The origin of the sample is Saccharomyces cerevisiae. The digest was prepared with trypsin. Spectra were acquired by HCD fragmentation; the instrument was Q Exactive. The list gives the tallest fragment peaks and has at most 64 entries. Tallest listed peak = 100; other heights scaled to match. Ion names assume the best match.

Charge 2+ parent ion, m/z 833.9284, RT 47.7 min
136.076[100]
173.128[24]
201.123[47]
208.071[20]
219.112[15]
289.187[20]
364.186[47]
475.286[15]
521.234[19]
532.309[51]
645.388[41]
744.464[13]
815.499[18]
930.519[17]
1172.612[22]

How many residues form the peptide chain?
Its length is 16 residues.

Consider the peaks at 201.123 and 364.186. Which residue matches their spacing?
With a residue mass of 163.063, tyrosine (Y) matches the gap of 163.063.

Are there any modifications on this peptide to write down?
No, none.

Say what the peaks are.
289.187 [y3]; 475.286 [y5]; 532.309 [y6]; 645.388 [y7]; 744.464 [y8]; 815.499 [y9]; 930.519 [y10]; 1172.612 [y12]; 201.123 [b2]; 364.186 [b3]; 173.128 [a2]; 136.076 [imm. Y]

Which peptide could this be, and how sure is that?
1. SLYMNQDAVLGSVAAK (0.99)

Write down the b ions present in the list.
b2 and b3.

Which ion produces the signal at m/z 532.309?
m/z 532.309 = y6; the last 6 residues (GSVAAK), charge 1+.

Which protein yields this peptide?
Multiple RNA-binding domain-containing protein 1 (MRD1, Q06106), residues 460 to 475.

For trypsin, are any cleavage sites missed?
No site was missed.